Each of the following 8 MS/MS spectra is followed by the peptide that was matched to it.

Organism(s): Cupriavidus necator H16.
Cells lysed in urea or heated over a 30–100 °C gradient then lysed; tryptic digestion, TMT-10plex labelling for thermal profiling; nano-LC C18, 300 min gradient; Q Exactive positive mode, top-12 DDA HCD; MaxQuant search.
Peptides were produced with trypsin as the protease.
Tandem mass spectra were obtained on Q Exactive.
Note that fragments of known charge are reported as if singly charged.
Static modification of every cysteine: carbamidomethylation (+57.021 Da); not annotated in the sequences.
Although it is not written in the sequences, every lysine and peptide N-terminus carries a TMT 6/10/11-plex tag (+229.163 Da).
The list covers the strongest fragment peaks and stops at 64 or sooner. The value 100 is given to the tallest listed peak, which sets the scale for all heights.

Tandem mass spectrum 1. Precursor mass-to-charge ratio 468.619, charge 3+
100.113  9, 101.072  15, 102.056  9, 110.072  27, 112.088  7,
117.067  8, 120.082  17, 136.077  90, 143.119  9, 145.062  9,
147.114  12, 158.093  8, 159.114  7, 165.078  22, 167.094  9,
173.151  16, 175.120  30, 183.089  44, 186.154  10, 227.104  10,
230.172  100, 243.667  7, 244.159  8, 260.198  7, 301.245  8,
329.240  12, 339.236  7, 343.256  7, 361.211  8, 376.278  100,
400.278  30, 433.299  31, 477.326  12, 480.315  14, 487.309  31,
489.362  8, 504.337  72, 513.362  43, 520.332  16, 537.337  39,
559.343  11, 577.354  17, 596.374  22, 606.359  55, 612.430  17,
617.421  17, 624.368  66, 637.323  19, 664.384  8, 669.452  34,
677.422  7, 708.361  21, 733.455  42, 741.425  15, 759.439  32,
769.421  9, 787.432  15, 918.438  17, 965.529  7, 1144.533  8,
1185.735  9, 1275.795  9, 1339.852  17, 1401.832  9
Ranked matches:
1) HLGSYIQK, secure, 99%
Modified residues: only the fixed ones
Formula: C59[13C]8H108N14[15N]2O16
Protein: Quinolinate synthase (nadA, Q0K7A8)
Residues: 198-205
Precursor neutral mass: 1402.835 Da
Stretches of unproven order: H1-L2
Fragment ions:
100.113  9 n/a, 101.072  15 immonium Q, 102.056  9 n/a, 110.072  27 immonium H, 112.088  7 n/a,
117.067  8 n/a, 120.082  17 n/a, 136.077  90 immonium Y, 143.119  9 n/a, 145.062  9 n/a,
147.114  12 n/a, 158.093  8 n/a, 159.114  7 n/a, 165.078  22 n/a, 167.094  9 n/a,
173.151  16 n/a, 175.120  30 n/a, 183.089  44 n/a, 186.154  10 n/a, 227.104  10 n/a,
230.172  100 whole tag, 243.667  7 n/a, 244.159  8 y2-NH3++, 260.198  7 n/a, 301.245  8 n/a,
329.240  12 n/a, 339.236  7 a1, 343.256  7 n/a, 361.211  8 n/a, 376.278  100 y1,
400.278  30 n/a, 433.299  31 n/a, 477.326  12 n/a, 480.315  14 b2, 487.309  31 y2-NH3,
489.362  8 n/a, 504.337  72 y2, 513.362  43 n/a, 520.332  16 n/a, 537.337  39 b3,
559.343  11 n/a, 577.354  17 n/a, 596.374  22 a4, 606.359  55 b4-H2O, 612.430  17 n/a,
617.421  17 y3, 624.368  66 b4, 637.323  19 n/a, 664.384  8 n/a, 669.452  34 n/a,
677.422  7 n/a, 708.361  21 n/a, 733.455  42 n/a, 741.425  15 n/a, 759.439  32 a5,
769.421  9 b5-H2O, 787.432  15 b5, 918.438  17 n/a, 965.529  7 n/a, 1144.533  8 n/a,
1185.735  9 n/a, 1275.795  9 n/a, 1339.852  17 n/a, 1401.832  9 n/a

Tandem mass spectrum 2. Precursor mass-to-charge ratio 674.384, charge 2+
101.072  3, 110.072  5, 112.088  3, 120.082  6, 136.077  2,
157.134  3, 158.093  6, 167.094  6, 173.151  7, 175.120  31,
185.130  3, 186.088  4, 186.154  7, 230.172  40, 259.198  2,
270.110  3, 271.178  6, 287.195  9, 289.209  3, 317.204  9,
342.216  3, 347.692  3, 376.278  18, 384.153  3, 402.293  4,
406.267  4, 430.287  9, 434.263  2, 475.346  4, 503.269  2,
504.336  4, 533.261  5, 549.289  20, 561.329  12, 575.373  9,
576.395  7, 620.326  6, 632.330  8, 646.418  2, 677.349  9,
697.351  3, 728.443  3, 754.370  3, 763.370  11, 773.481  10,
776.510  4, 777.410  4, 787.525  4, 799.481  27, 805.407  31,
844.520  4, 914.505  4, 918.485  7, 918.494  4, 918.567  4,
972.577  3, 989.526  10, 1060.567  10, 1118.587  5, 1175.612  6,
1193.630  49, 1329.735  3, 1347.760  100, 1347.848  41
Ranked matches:
1) GFDAGQIAALR, secure, 99%
Modified residues: only the fixed ones
Formula: C57[13C]4H99N16[15N]O17
Protein: Acyl-[acyl-carrier-protein]--UDP-N-acetylglucosamine O-acyltransferase (lpxA, Q0KA28)
Residues: 206-216
Precursor neutral mass: 1346.753 Da
Stretches of unproven order: none
Fragment ions:
101.072  3 immonium Q, 110.072  5 n/a, 112.088  3 immonium R-NH3, 120.082  6 immonium F, 136.077  2 n/a,
157.134  3 n/a, 158.093  6 y1-NH3, 167.094  6 n/a, 173.151  7 n/a, 175.120  31 y1,
185.130  3 n/a, 186.088  4 n/a, 186.154  7 n/a, 230.172  40 whole tag, 259.198  2 a1,
270.110  3 n/a, 271.178  6 y2-NH3, 287.195  9 b1, 289.209  3 n/a, 317.204  9 n/a,
342.216  3 y3-NH3, 347.692  3 n/a, 376.278  18 n/a, 384.153  3 n/a, 402.293  4 n/a,
406.267  4 a2, 430.287  9 n/a, 434.263  2 b2, 475.346  4 n/a, 503.269  2 n/a,
504.336  4 n/a, 533.261  5 n/a, 549.289  20 b3, 561.329  12 n/a, 575.373  9 n/a,
576.395  7 n/a, 620.326  6 b4, 632.330  8 n/a, 646.418  2 n/a, 677.349  9 b5,
697.351  3 n/a, 728.443  3 y7, 754.370  3 n/a, 763.370  11 n/a, 773.481  10 n/a,
776.510  4 n/a, 777.410  4 a6, 787.525  4 n/a, 799.481  27 y8, 805.407  31 b6,
844.520  4 n/a, 914.505  4 y9, 918.485  7 b7, 918.494  4 n/a, 918.567  4 n/a,
972.577  3 n/a, 989.526  10 b8, 1060.567  10 b9, 1118.587  5 n/a, 1175.612  6 n/a,
1193.630  49 n/a, 1329.735  3 n/a, 1347.760  100 precursor, 1347.848  41 n/a

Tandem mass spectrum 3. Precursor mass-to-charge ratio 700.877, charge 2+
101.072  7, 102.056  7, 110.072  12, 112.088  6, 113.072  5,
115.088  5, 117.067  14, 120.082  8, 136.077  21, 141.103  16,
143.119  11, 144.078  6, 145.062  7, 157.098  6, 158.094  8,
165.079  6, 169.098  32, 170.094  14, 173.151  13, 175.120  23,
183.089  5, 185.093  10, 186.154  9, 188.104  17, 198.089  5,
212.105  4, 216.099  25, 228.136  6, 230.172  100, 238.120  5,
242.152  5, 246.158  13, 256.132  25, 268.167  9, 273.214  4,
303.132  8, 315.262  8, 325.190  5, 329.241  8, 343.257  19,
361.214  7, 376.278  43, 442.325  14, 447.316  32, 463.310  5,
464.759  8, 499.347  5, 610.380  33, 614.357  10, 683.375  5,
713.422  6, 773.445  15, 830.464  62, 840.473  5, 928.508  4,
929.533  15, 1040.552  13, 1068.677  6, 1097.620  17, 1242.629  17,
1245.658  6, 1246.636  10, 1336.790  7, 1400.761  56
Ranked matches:
1) MGPVVQNAEAR, probable, 90%
Modified residues: only the fixed ones
Formula: C56[13C]4H102N17[15N]O18S
Precursor neutral mass: 1399.739 Da
Stretches of unproven order: G2-V4, Q6-E9
Fragment ions:
101.072  7 immonium Q, 102.056  7 immonium E, 110.072  12 n/a, 112.088  6 immonium R-NH3, 113.072  5 n/a,
115.088  5 n/a, 117.067  14 n/a, 120.082  8 n/a, 136.077  21 n/a, 141.103  16 n/a,
143.119  11 n/a, 144.078  6 n/a, 145.062  7 n/a, 157.098  6 n/a, 158.094  8 y1-NH3,
165.079  6 n/a, 169.098  32 n/a, 170.094  14 n/a, 173.151  13 n/a, 175.120  23 y1,
183.089  5 n/a, 185.093  10 n/a, 186.154  9 n/a, 188.104  17 n/a, 198.089  5 n/a,
212.105  4 n/a, 216.099  25 n/a, 228.136  6 n/a, 230.172  100 whole tag, 238.120  5 n/a,
242.152  5 n/a, 246.158  13 y2, 256.132  25 n/a, 268.167  9 n/a, 273.214  4 n/a,
303.132  8 n/a, 315.262  8 n/a, 325.190  5 n/a, 329.241  8 n/a, 343.257  19 n/a,
361.214  7 b1, 376.278  43 n/a, 442.325  14 n/a, 447.316  32 n/a, 463.310  5 n/a,
464.759  8 n/a, 499.347  5 n/a, 610.380  33 n/a, 614.357  10 b4, 683.375  5 n/a,
713.422  6 b5, 773.445  15 n/a, 830.464  62 n/a, 840.473  5 n/a, 928.508  4 n/a,
929.533  15 n/a, 1040.552  13 y10, 1068.677  6 n/a, 1097.620  17 n/a, 1242.629  17 n/a,
1245.658  6 n/a, 1246.636  10 n/a, 1336.790  7 n/a, 1400.761  56 precursor

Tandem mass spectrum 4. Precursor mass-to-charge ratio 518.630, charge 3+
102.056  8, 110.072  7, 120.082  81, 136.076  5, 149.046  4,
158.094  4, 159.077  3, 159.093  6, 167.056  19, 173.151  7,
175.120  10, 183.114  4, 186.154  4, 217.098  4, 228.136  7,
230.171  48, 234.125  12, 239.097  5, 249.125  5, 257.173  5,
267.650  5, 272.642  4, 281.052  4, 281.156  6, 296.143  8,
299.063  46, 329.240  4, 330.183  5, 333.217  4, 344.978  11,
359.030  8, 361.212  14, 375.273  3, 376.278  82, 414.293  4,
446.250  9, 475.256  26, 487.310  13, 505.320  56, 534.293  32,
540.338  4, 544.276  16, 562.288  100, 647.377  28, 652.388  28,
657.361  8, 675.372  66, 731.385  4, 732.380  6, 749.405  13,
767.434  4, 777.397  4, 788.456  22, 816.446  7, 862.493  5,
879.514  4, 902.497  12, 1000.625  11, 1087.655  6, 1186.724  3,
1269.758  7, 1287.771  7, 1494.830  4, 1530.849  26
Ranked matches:
1) MNSLLNFEK, secure, 99%
Modified residues: only the fixed ones
Formula: C64[13C]8H118N14[15N]2O19S
Protein: CDP-glucose 4,6-dehydratase (rfbG, Q0K7P9)
Residues: 1-9
Precursor neutral mass: 1552.868 Da
Stretches of unproven order: none
Fragment ions:
102.056  8 immonium E, 110.072  7 n/a, 120.082  81 immonium F, 136.076  5 n/a, 149.046  4 n/a,
158.094  4 n/a, 159.077  3 n/a, 159.093  6 n/a, 167.056  19 n/a, 173.151  7 n/a,
175.120  10 n/a, 183.114  4 n/a, 186.154  4 n/a, 217.098  4 n/a, 228.136  7 int(LN),
230.171  48 whole tag, 234.125  12 n/a, 239.097  5 n/a, 249.125  5 n/a, 257.173  5 n/a,
267.650  5 n/a, 272.642  4 n/a, 281.052  4 n/a, 281.156  6 n/a, 296.143  8 n/a,
299.063  46 n/a, 329.240  4 n/a, 330.183  5 n/a, 333.217  4 a1, 344.978  11 n/a,
359.030  8 n/a, 361.212  14 b1, 375.273  3 n/a, 376.278  82 y1, 414.293  4 n/a,
446.250  9 n/a, 475.256  26 b2, 487.310  13 y2-H2O, 505.320  56 y2, 534.293  32 a3,
540.338  4 n/a, 544.276  16 b3-H2O, 562.288  100 b3, 647.377  28 a4, 652.388  28 y3,
657.361  8 b4-H2O, 675.372  66 b4, 731.385  4 n/a, 732.380  6 n/a, 749.405  13 y4-NH3,
767.434  4 n/a, 777.397  4 n/a, 788.456  22 b5, 816.446  7 n/a, 862.493  5 y5-NH3,
879.514  4 y5, 902.497  12 b6, 1000.625  11 n/a, 1087.655  6 n/a, 1186.724  3 n/a,
1269.758  7 n/a, 1287.771  7 n/a, 1494.830  4 n/a, 1530.849  26 n/a

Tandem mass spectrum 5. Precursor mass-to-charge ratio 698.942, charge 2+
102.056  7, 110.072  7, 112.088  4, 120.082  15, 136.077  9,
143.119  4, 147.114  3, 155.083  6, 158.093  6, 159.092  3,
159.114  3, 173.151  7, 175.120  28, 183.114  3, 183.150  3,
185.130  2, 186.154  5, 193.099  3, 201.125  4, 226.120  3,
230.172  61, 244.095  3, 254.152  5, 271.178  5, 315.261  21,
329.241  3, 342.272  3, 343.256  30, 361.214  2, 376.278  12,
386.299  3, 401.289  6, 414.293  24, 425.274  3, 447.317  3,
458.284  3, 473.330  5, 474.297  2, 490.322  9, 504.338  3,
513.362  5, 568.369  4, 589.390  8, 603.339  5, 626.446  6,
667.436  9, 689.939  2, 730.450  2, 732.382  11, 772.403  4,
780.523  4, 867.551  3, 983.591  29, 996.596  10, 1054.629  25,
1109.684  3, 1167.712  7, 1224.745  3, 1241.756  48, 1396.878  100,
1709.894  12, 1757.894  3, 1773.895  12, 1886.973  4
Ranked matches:
1) IAPGVLSEILR, secure, 99%
Modified residues: only the fixed ones
Formula: C61[13C]4H114N15[15N]O17
Protein: Selenide, water dikinase (selD, Q0K4H9)
Residues: 24-34
Precursor neutral mass: 1395.869 Da
Stretches of unproven order: P3-G4
Fragment ions:
102.056  7 immonium E, 110.072  7 n/a, 112.088  4 immonium R-NH3, 120.082  15 n/a, 136.077  9 n/a,
143.119  4 n/a, 147.114  3 n/a, 155.083  6 n/a, 158.093  6 y1-NH3, 159.092  3 n/a,
159.114  3 n/a, 173.151  7 n/a, 175.120  28 y1, 183.114  3 n/a, 183.150  3 n/a,
185.130  2 n/a, 186.154  5 n/a, 193.099  3 n/a, 201.125  4 n/a, 226.120  3 int(APG),
230.172  61 whole tag, 244.095  3 n/a, 254.152  5 int(PGV), 271.178  5 y2-NH3, 315.261  21 a1,
329.241  3 n/a, 342.272  3 n/a, 343.256  30 b1, 361.214  2 n/a, 376.278  12 n/a,
386.299  3 a2, 401.289  6 y3, 414.293  24 b2, 425.274  3 n/a, 447.317  3 n/a,
458.284  3 n/a, 473.330  5 n/a, 474.297  2 n/a, 490.322  9 n/a, 504.338  3 n/a,
513.362  5 n/a, 568.369  4 b4, 589.390  8 n/a, 603.339  5 n/a, 626.446  6 n/a,
667.436  9 b5, 689.939  2 precursor-H2O++, 730.450  2 y6, 732.382  11 n/a, 772.403  4 n/a,
780.523  4 b6, 867.551  3 b7, 983.591  29 y9, 996.596  10 b8, 1054.629  25 y10,
1109.684  3 b9, 1167.712  7 n/a, 1224.745  3 n/a, 1241.756  48 n/a, 1396.878  100 precursor,
1709.894  12 n/a, 1757.894  3 n/a, 1773.895  12 n/a, 1886.973  4 n/a

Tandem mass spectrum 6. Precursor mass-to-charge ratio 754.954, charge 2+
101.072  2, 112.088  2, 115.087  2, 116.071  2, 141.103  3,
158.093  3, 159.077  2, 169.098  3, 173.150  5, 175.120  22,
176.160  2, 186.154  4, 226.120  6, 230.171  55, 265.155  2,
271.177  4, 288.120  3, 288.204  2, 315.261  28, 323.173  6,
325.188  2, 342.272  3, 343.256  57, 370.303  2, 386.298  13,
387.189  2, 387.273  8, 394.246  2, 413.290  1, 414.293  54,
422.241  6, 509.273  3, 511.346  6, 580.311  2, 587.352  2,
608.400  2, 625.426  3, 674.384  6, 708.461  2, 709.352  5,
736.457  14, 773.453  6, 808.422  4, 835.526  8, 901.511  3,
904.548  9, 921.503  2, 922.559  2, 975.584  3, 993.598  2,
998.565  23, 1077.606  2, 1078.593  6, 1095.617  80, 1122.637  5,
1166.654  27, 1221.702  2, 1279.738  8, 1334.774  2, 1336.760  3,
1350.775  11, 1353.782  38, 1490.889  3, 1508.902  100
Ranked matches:
1) LAPPQVSAEVLR, secure, 99%
Modified residues: only the fixed ones
Formula: C65[13C]4H118N17[15N]O19
Protein: Chaperone protein DnaK (dnaK, Q0K757)
Residues: 110-121
Precursor neutral mass: 1507.893 Da
Stretches of unproven order: none
Fragment ions:
101.072  2 immonium Q, 112.088  2 immonium R-NH3, 115.087  2 n/a, 116.071  2 n/a, 141.103  3 int(AP-CO),
158.093  3 y1-NH3, 159.077  2 int(SA), 169.098  3 int(AP), 173.150  5 n/a, 175.120  22 y1,
176.160  2 n/a, 186.154  4 n/a, 226.120  6 int(PQ), 230.171  55 whole tag, 265.155  2 n/a,
271.177  4 y2-NH3, 288.120  3 int(SAE), 288.204  2 y2, 315.261  28 a1, 323.173  6 int(PPQ),
325.188  2 int(PQV), 342.272  3 n/a, 343.256  57 b1, 370.303  2 n/a, 386.298  13 a2,
387.189  2 int(VSAE), 387.273  8 y3, 394.246  2 n/a, 413.290  1 n/a, 414.293  54 b2,
422.241  6 int(PPQV), 509.273  3 int(PPQVS), 511.346  6 b3, 580.311  2 int(PPQVSA), 587.352  2 y5,
608.400  2 b4, 625.426  3 n/a, 674.384  6 y6, 708.461  2 a5, 709.352  5 n/a,
736.457  14 b5, 773.453  6 y7, 808.422  4 n/a, 835.526  8 b6, 901.511  3 y8,
904.548  9 b7-H2O, 921.503  2 n/a, 922.559  2 b7, 975.584  3 b8-H2O, 993.598  2 b8,
998.565  23 y9, 1077.606  2 y10-H2O, 1078.593  6 y10-NH3, 1095.617  80 y10, 1122.637  5 b9,
1166.654  27 y11, 1221.702  2 b10, 1279.738  8 n/a, 1334.774  2 n/a, 1336.760  3 n/a,
1350.775  11 n/a, 1353.782  38 n/a, 1490.889  3 n/a, 1508.902  100 precursor

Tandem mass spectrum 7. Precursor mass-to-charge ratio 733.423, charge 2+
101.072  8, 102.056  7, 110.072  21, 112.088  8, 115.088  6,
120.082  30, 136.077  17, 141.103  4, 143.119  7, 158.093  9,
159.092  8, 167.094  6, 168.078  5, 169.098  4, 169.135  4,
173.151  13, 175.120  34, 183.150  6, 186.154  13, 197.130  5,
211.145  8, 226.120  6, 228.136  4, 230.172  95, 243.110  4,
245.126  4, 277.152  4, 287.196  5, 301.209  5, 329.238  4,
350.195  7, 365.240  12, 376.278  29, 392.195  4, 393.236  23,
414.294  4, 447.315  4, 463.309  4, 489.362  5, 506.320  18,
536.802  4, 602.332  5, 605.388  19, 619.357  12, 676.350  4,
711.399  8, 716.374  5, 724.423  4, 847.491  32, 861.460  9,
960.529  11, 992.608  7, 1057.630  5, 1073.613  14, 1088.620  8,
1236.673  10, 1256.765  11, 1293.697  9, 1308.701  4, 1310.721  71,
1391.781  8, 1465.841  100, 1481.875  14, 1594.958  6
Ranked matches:
1) YLVQNPLFSR, secure, 99%
Modified residues: only the fixed ones
Formula: C66[13C]4H109N16[15N]O17
Protein: Universal stress protein (H16_B2102, Q0JZE0)
Residues: 20-29
Precursor neutral mass: 1464.831 Da
Stretches of unproven order: Q4-N5, P6-L7, F8-S9
Fragment ions:
101.072  8 immonium Q, 102.056  7 n/a, 110.072  21 n/a, 112.088  8 immonium R-NH3, 115.088  6 n/a,
120.082  30 immonium F, 136.077  17 immonium Y, 141.103  4 n/a, 143.119  7 n/a, 158.093  9 y1-NH3,
159.092  8 n/a, 167.094  6 n/a, 168.078  5 n/a, 169.098  4 n/a, 169.135  4 n/a,
173.151  13 n/a, 175.120  34 y1, 183.150  6 n/a, 186.154  13 n/a, 197.130  5 n/a,
211.145  8 n/a, 226.120  6 n/a, 228.136  4 n/a, 230.172  95 whole tag, 243.110  4 n/a,
245.126  4 y2-NH3, 277.152  4 n/a, 287.196  5 n/a, 301.209  5 n/a, 329.238  4 n/a,
350.195  7 n/a, 365.240  12 a1, 376.278  29 n/a, 392.195  4 y3-NH3, 393.236  23 b1,
414.294  4 n/a, 447.315  4 n/a, 463.309  4 n/a, 489.362  5 n/a, 506.320  18 b2,
536.802  4 n/a, 602.332  5 y5-NH3, 605.388  19 b3, 619.357  12 y5, 676.350  4 n/a,
711.399  8 n/a, 716.374  5 y6-NH3, 724.423  4 precursor-H2O++, 847.491  32 b5, 861.460  9 y7,
960.529  11 y8, 992.608  7 n/a, 1057.630  5 b7, 1073.613  14 y9, 1088.620  8 n/a,
1236.673  10 n/a, 1256.765  11 n/a, 1293.697  9 n/a, 1308.701  4 n/a, 1310.721  71 n/a,
1391.781  8 n/a, 1465.841  100 precursor, 1481.875  14 n/a, 1594.958  6 n/a

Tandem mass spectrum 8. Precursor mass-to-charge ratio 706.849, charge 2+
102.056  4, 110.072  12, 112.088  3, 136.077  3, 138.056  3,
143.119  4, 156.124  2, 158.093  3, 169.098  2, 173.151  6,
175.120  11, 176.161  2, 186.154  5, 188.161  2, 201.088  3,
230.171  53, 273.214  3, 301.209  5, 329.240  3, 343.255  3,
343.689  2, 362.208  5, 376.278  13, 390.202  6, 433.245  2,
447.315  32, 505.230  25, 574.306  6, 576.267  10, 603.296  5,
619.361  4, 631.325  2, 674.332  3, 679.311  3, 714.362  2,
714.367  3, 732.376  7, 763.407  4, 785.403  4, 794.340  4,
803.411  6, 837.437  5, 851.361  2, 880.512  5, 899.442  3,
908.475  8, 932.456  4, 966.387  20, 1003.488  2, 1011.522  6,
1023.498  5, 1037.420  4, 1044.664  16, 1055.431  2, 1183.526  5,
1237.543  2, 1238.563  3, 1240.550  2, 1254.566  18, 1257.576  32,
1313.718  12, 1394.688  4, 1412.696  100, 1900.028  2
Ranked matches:
1) CDAMSGDAK, secure, 99%
Modified residues: only the fixed ones
Formula: C51[13C]8H99N13[15N]2O20S2
Protein: Conserved hypothetical periplasmic protein (H16_B0584, Q0K3P3)
Residues: 181-189
Precursor neutral mass: 1411.683 Da
Stretches of unproven order: M4-S5
Fragment ions:
102.056  4 n/a, 110.072  12 n/a, 112.088  3 n/a, 136.077  3 n/a, 138.056  3 n/a,
143.119  4 n/a, 156.124  2 n/a, 158.093  3 n/a, 169.098  2 n/a, 173.151  6 n/a,
175.120  11 n/a, 176.161  2 n/a, 186.154  5 n/a, 188.161  2 n/a, 201.088  3 n/a,
230.171  53 whole tag, 273.214  3 n/a, 301.209  5 n/a, 329.240  3 n/a, 343.255  3 n/a,
343.689  2 n/a, 362.208  5 a1, 376.278  13 y1, 390.202  6 b1, 433.245  2 n/a,
447.315  32 y2, 505.230  25 b2, 574.306  6 n/a, 576.267  10 b3, 603.296  5 n/a,
619.361  4 y4, 631.325  2 n/a, 674.332  3 n/a, 679.311  3 n/a, 714.362  2 n/a,
714.367  3 n/a, 732.376  7 n/a, 763.407  4 n/a, 785.403  4 n/a, 794.340  4 b5,
803.411  6 n/a, 837.437  5 y6, 851.361  2 b6, 880.512  5 n/a, 899.442  3 n/a,
908.475  8 y7, 932.456  4 n/a, 966.387  20 b7, 1003.488  2 n/a, 1011.522  6 n/a,
1023.498  5 y8, 1037.420  4 b8, 1044.664  16 n/a, 1055.431  2 n/a, 1183.526  5 n/a,
1237.543  2 n/a, 1238.563  3 n/a, 1240.550  2 n/a, 1254.566  18 n/a, 1257.576  32 n/a,
1313.718  12 n/a, 1394.688  4 n/a, 1412.696  100 precursor, 1900.028  2 n/a